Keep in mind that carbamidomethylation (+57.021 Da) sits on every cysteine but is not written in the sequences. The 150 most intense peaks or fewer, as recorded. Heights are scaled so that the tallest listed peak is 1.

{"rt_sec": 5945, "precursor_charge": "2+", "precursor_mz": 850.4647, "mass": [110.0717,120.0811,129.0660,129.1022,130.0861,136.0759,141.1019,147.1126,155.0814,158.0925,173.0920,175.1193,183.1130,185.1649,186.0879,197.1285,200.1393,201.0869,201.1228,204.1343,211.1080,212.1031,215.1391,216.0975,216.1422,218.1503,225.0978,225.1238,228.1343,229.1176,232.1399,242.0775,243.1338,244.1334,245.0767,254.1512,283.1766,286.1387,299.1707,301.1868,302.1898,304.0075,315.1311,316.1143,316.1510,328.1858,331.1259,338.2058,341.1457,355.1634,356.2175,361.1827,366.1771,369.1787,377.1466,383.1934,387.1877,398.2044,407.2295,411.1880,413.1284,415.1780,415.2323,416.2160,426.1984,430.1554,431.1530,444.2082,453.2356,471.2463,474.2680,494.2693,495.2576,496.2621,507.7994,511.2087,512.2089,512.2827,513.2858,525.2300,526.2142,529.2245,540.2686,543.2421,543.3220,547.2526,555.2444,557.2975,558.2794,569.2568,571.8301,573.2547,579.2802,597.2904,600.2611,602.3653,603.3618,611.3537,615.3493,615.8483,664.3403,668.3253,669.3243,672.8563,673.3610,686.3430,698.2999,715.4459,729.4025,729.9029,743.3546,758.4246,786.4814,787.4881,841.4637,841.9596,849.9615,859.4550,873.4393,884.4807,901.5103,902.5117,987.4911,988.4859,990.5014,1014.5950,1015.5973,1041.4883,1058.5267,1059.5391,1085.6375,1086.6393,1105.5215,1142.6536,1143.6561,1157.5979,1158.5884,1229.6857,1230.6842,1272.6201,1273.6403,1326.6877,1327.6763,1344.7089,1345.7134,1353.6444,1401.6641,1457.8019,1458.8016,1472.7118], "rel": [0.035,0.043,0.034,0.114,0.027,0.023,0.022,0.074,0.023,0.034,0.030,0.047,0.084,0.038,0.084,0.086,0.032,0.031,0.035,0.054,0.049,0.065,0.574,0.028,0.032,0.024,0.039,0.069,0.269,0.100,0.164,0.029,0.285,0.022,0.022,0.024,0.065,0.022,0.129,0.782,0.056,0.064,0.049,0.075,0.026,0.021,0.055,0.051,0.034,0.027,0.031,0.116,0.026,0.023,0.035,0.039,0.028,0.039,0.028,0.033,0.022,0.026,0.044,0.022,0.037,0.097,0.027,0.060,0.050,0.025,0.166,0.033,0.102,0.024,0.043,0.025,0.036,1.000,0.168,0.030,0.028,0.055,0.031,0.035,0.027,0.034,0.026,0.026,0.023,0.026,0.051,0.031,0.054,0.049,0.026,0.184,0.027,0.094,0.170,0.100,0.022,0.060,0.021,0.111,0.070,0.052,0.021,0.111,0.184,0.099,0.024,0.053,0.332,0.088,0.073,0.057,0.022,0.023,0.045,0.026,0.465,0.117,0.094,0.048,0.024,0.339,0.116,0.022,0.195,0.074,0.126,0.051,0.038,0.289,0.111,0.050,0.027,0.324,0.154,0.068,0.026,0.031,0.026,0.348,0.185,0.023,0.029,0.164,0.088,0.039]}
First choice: EILDSGAIDALKIEGR, probability 99%
Formula: C73H126N20O26; Theoretical neutral mass: 1698.9152 Da; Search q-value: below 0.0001
Identified fragments: 129.0660 is internal GA | 158.0925 is y1-NH3 | 175.1193 is y1 | 201.1228 is internal LD-CO | 215.1391 is a2 | 216.0975 is internal SGA | 216.1422 is a2 13C | 225.1238 is b2-H2O | 229.1176 is internal LD | 232.1399 is y2 | 243.1338 is b2 | 316.1510 is internal LDS | 331.1259 is internal DSGA | 338.2058 is b3-H2O | 356.2175 is b3 | 361.1827 is y3 | 453.2356 is b4-H2O | 471.2463 is b4 | 474.2680 is y4 | 507.7994 is y9^2 | 540.2686 is b5-H2O | 543.3220 is y10^2 | 558.2794 is b5 | 571.8301 is y11^2 | 597.2904 is b6-H2O | 602.3653 is y5 | 615.3493 is y12^2 | 615.8483 is y12^2 13C | 664.3403 is y13-NH3^2 | 668.3253 is b7-H2O | 669.3243 is b7-H2O 13C | 672.8563 is y13^2 | 673.3610 is y13^2 13C | 686.3430 is b7 | 715.4459 is y6 | 729.4025 is y14^2 | 729.9029 is y14^2 13C | 786.4814 is y7 | 787.4881 is y7 13C | 841.4637 is p-H2O^2 | 841.9596 is p-H2O^2 13C | 884.4807 is y8-NH3 | 901.5103 is y8 | 902.5117 is y8 13C | 1014.5950 is y9 | 1015.5973 is y9 13C | 1085.6375 is y10 | 1086.6393 is y10 13C | 1142.6536 is y11 | 1143.6561 is y11 13C | 1229.6857 is y12 | 1230.6842 is y12 13C | 1326.6877 is y13-H2O | 1344.7089 is y13 | 1345.7134 is y13 13C | 1457.8019 is y14 | 1458.8016 is y14 13C
Another precursor seems to contribute: INAEDVANDFVPNPGK, charge 2, m/z 850.42; its peaks: 147.1126 is y1 | 204.1343 is y2 | 228.1343 is b2 | 299.1707 is b3 | 301.1868 is y3 | 415.2323 is y4 | 512.2827 is y5 | 543.2421 is b5 | 611.3537 is y6 | 758.4246 is y7 | 987.4911 is y9 | 1058.5267 is y10 | 1157.5979 is y11 | 1272.6201 is y12 | 1401.6641 is y13 | 1472.7118 is y14

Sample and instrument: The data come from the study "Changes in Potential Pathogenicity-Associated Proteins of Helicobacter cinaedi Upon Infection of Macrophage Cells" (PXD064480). The biological source of the sample is Helicobacter cinaedi CCUG 18818 = ATCC BAA-847. The sample: strain: ATCC BAA-847. Proteins were subjected to digestion with trypsin. Spectrometer: Q Exactive HF.